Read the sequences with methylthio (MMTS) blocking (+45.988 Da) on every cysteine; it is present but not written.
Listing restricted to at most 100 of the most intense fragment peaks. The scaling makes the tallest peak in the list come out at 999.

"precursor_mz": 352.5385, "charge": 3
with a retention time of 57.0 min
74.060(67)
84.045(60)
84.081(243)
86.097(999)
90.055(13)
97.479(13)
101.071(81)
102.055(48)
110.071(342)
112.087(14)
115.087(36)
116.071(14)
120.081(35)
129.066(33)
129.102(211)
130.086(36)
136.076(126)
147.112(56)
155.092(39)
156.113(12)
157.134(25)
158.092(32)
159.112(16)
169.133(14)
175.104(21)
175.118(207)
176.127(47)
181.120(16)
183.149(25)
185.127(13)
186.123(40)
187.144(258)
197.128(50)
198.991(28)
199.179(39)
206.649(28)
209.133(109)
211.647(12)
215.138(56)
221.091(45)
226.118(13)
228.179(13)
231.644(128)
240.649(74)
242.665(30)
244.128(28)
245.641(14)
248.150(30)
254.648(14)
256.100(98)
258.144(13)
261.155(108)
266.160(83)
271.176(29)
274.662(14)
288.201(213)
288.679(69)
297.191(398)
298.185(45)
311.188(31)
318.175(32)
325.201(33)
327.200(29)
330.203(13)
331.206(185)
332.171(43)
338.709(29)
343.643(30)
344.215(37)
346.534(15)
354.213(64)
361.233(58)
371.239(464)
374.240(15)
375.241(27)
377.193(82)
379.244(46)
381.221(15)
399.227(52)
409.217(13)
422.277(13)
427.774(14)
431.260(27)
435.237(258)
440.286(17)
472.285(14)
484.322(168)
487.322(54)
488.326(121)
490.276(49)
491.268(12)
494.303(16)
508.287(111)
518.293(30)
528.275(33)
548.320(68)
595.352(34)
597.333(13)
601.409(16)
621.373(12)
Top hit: HKLEIM(ox)LR, probability 99%
Chemical formula: C46H82N14O12S
Calculated monoisotopic mass: 1054.5957 Da
Mass error: -2.0 ppm
Intensity explained: 52%
Cleavages seen: 6 of 7
Species: Saccharomyces cerevisiae
Order not fixed by the main ion series: H1-K2
Annotated peaks: {"immonium E-H2O": 84.05, "immonium K-NH3": 84.08, "immonium L/I": 86.10, "immonium E": 102.06, "immonium H": 110.07, "immonium R-NH3": 112.09, "y1-NH3": 158.09, "y1": 175.12, "b3-H2O(2+)": 181.12, "y4-CH4SO(2+)": 242.67, "b4-H2O(2+)": 245.64, "b2-H2O": 248.15, "b4(2+)": 254.65, "b2": 266.16, "y2-NH3": 271.18, "y4(2+)": 274.66, "y2": 288.20, "b5(2+)": 311.19, "precursor-CH4SO(3+)": 331.21, "precursor-H2O(3+)": 346.53, "b3-H2O": 361.23, "y3-CH4SO": 371.24, "b3": 379.24, "y3": 435.24, "y4-CH4SO": 484.32, "b4-H2O": 490.28, "b4": 508.29, "y4": 548.32, "b5": 621.37}

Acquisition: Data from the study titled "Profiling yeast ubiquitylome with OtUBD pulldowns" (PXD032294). Taxonomy: Saccharomyces cerevisiae. Sample details: material: whole cell lysate, affinity pulldown eluate; medium: YPD; time: mid-exponential phase. Protease: trypsin. Measurements were performed with Q Exactive as the instrument.